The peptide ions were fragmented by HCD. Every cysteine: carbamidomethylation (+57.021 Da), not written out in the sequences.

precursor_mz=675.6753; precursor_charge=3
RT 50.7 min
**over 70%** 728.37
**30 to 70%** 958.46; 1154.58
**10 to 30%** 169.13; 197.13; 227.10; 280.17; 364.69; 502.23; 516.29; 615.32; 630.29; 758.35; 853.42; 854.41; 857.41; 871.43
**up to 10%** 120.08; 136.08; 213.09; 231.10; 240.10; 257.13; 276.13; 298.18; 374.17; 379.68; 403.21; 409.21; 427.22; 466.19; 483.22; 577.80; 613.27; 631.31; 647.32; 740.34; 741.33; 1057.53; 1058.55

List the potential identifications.
QQPEFQLPVTEPDINNR (confidence 99%)

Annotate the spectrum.
403.21 is y_3, 516.29 is y_4, 631.31 is y_5, 728.37 is y_6, 364.69 is y_6^2, 857.41 is y_7, 958.46 is y_8, 1057.53 is y_9, 1154.58 is y_10, 577.80 is y_10^2, 257.13 is b_2, 483.22 is b_4, 630.29 is b_5, 758.35 is b_6, 871.43 is b_7, 240.10 is b_2-17, 466.19 is b_4-17, 613.27 is b_5-17, 740.34 is b_6-18, 741.33 is b_6-17, 853.42 is b_7-18, 854.41 is b_7-17, 169.13 is internal-PV-28, 197.13 is internal-PV, 213.09 is internal-PD, 227.10 is internal-PE, 231.10 is internal-TE, 276.13 is internal-FQ, 280.17 is internal-PVT-18, 298.18 is internal-PVT, 374.17 is internal-PEF, 427.22 is internal-PVTE, 502.23 is internal-QPEF, 615.32 is internal-PEFQL, 120.08 is immonium F

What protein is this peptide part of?
Protein Smaug homolog 1 (SAMD4A, Q9UPU9), residues 679 to 695.

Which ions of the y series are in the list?
y3, y4, y5, y6, y7, y8, y9 and y10.